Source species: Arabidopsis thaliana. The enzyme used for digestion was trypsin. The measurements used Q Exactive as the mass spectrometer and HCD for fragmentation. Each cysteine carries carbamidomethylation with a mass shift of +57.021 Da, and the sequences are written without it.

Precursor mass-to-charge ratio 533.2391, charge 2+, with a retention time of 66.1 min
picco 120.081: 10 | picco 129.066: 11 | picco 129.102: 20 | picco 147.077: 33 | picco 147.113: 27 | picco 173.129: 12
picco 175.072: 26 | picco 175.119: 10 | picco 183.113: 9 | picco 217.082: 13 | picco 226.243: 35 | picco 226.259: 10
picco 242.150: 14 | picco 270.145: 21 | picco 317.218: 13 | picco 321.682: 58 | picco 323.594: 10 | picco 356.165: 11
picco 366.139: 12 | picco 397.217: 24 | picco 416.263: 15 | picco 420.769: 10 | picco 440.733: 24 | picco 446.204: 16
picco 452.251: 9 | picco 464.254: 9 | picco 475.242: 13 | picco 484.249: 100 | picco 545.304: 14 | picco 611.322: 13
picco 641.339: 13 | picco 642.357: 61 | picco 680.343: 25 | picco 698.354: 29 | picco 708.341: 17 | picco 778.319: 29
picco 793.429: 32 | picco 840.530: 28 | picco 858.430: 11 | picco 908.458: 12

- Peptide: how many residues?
  The peptide has 9 residues.

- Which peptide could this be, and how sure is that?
  SSLS[+79.9663]FM[+15.9949]GIK 0.99

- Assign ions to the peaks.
  147.113 [y1 +K]; 317.218 [y3 +GI]; 464.254 [y4 +M[+15.9949]]; 611.322 [y5 +F]; 778.319 [y6 +S[+79.9663]]; 446.204 [y7(2+) +L]; 175.072 [b2 +SS]; 129.102 [y1-18]; 680.343 [y6-98]; 793.429 [y7-98]; 397.217 [y7-98(2+)]; 440.733 [y8-98(2+)]; 270.145 [b3-18]; 147.077 [a2]; 484.249 [precursor-98(2+)]; 120.081 [imm. F]

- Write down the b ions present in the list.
  b2.